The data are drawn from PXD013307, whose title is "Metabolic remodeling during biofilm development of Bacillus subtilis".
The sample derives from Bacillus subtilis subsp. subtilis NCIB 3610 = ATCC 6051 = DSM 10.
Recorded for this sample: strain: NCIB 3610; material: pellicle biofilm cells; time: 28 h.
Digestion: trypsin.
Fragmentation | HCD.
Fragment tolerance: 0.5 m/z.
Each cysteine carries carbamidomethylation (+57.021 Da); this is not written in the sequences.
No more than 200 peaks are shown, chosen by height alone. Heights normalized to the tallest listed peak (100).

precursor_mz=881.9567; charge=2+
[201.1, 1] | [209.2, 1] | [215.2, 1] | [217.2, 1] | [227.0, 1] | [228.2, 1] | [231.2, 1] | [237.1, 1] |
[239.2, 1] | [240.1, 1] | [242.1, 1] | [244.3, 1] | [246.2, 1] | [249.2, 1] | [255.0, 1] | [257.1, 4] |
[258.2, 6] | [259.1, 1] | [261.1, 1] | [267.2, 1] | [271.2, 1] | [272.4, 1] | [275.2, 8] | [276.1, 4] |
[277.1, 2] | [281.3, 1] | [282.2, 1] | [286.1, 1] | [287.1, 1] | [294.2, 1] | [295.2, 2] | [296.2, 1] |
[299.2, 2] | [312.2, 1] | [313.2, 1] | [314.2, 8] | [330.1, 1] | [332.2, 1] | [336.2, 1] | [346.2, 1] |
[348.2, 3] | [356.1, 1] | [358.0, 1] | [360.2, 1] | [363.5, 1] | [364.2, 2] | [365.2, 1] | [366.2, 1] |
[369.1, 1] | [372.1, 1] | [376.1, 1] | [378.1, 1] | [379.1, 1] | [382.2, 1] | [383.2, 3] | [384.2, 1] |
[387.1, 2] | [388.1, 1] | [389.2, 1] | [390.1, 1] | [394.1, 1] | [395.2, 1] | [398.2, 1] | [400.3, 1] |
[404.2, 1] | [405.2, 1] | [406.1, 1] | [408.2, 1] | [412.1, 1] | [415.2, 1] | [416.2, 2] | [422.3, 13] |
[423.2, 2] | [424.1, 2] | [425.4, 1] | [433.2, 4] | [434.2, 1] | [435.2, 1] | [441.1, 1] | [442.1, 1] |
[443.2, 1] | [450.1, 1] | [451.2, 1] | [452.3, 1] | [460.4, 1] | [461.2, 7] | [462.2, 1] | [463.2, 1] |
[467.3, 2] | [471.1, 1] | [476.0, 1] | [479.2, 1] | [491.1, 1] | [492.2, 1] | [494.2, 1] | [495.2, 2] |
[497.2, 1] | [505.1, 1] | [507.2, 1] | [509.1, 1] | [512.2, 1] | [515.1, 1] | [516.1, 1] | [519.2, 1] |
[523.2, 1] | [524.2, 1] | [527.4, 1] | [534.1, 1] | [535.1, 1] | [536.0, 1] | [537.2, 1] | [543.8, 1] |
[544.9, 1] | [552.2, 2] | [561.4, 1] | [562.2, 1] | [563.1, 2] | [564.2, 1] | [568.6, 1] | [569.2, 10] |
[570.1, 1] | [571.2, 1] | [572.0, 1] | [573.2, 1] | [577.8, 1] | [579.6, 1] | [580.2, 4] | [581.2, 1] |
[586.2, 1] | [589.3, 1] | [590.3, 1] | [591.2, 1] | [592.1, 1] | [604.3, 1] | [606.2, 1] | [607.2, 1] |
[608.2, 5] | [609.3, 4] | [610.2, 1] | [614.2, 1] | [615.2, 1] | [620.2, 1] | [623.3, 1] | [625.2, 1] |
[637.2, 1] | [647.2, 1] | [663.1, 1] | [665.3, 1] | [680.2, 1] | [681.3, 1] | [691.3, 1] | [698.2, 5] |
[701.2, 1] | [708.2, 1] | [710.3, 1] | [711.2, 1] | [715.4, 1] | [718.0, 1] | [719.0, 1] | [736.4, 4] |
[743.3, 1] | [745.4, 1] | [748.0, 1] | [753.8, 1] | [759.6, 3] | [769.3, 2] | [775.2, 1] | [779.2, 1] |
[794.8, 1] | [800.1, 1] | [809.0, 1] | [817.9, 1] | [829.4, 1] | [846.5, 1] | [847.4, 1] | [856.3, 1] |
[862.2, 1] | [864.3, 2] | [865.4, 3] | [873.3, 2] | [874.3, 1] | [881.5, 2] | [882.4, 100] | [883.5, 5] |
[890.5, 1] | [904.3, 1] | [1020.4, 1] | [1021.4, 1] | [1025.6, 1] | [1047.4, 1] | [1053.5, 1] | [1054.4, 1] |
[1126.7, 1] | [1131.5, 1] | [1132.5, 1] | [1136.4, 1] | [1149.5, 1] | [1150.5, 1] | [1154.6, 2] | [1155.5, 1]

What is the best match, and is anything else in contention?
KGITDVEFYTPEHVK
Estimated confidence: 0.99

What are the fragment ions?
y2 246.2; a3 271.2; b3 299.2; b4-H2O 382.2; b4 400.3; y4-NH3 495.2; b5-H2O 497.2; b5 515.1; b5 isotope 516.1; b10-NH3++ or b10-H2O++ 569.2; b6 614.2; b6 isotope 615.2; y6 710.3; y6 isotope 711.2; b7 743.3; b13++ 759.6; b8 890.5; y8 1020.4; y8 isotope 1021.4; b9 1053.5; b9 isotope 1054.4; y9 1149.5; y9 isotope 1150.5; b10 1154.6; b10 isotope 1155.5

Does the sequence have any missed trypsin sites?
The count is 1, after K1.